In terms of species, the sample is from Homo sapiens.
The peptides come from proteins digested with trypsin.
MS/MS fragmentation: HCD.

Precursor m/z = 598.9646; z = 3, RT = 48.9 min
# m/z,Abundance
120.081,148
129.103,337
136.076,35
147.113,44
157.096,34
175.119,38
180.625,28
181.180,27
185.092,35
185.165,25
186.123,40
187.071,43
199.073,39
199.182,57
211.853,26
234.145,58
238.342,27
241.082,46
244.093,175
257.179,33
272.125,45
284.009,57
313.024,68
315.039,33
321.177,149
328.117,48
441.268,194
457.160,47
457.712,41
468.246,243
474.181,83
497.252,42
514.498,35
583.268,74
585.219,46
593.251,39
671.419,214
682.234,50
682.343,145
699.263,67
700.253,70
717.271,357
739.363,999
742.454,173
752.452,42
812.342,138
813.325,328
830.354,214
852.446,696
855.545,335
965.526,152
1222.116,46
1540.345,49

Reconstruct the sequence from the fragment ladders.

The precursor at m/z 598.9646 with charge 3+ has a neutral mass of 1793.872 Da.

y fragments, read from the C-terminus, starting with one water and one proton (19.018):
y1 147.113: +128.095 = K
y2 234.145: +87.032 = S
y3 321.177: +87.032 = S
y4 468.246: +147.069 = F
y5 583.268: +115.022 = D
y6 682.343: +99.075 = V
y7 739.363: +57.020 = G
y8 852.446: +113.083 = L/I
y9 965.526: +113.080 = L/I
Subtract the last y ion from the whole peptide (MH+): 829.35 = a gap, left open

b ladder from the N-terminus, baseline proton = 1.007:
b2 244.093: +243.086 = maybe D + Q, or E + N, or G + W; order not shown
b4 474.181: +230.088 = maybe E + T; order not shown
b6 717.271: +243.090 = maybe D + Q, or E + N, or G + W; order not shown
b7 830.354: +113.083 = L/I

So far the sequence reads [243.086][230.088][243.090]LLLGVDFSSK, with masses in place of the unread parts. Read L as L or I.

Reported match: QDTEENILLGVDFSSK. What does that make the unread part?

Gap 243.086 -> QD (243.086)
Gap 230.088 -> TE (230.090)
Gap 243.090 -> EN (243.086)
Calculated mass 1793.868 Da; observed 1793.872 Da.

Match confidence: confident, 99%
Ions assigned: y7+ at 739.363, y8+ at 852.446, b6+ at 717.271, y1-H2O+ at 129.103, b7-NH3+ at 813.325, y4+ at 468.246, b7+ at 830.354, b2+ at 244.093, y9+ at 965.526, y3+ at 321.177, immonium F at 120.081, y6+ at 682.343, b7-H2O+ at 812.342, b4+ at 474.181, y5+ at 583.268, b6-H2O+ at 699.263, y2+ at 234.145, b3-NH3+ at 328.117, b4-NH3+ at 457.160, b5-H2O+ at 585.219, internal GVD at 272.125, y1+ at 147.113, internal GV at 157.096